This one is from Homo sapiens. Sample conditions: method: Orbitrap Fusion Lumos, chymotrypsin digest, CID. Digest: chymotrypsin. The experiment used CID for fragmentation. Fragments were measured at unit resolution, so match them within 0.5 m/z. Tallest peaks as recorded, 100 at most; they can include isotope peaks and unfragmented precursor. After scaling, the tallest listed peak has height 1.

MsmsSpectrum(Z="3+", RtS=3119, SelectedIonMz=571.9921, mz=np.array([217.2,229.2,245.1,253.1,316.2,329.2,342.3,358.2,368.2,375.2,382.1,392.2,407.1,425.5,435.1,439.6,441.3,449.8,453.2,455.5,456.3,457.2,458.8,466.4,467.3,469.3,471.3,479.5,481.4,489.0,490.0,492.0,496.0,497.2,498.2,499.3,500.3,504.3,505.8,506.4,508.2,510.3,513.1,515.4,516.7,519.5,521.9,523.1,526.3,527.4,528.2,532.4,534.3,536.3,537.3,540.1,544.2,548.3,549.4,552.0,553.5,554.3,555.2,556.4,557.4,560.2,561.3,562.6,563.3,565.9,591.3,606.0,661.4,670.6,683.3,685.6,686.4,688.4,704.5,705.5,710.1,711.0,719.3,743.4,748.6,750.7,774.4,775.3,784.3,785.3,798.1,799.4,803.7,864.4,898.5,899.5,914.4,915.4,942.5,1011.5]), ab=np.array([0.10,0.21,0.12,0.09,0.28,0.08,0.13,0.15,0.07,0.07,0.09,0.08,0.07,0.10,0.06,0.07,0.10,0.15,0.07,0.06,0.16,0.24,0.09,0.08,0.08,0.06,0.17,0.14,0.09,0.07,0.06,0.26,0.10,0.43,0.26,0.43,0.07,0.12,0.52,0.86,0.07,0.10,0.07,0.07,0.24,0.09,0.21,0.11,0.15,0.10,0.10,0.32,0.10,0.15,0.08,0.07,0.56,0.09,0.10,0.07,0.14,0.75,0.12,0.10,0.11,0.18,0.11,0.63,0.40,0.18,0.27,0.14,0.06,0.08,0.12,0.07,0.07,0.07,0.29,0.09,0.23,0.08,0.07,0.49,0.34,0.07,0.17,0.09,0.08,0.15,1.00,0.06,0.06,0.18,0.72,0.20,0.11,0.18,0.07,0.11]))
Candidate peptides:
1. RQLGTVQQVISERVT, 0.98
Modified residues: none | Formula: C72H128N24O24 | Error: +0.7 ppm | Share of listed intensity explained: 28% | Bond coverage: 9 of 14 | Source protein: Collagen alpha-3(VI) chain (COL6A3, P12111) | Taxon: Homo sapiens | Neutral mass: 1712.954 Da
Assigned peaks: 798.1 [b14++], 562.6 [b10++], 505.8 [b9++], 499.3 [b13+++], 748.6 [b13++], 532.4 [b14+++], 704.5 [y6], 591.3 [y5], 456.3 [b8++], 358.2 [y3-NH3], 606.0 [b11++], 504.3 [y4], 705.5 [y6 isotope], 670.6 [b12++], 392.2 [b7++], 466.4 [y8++], 375.2 [y3], 803.7 [y7], 455.5 [b4]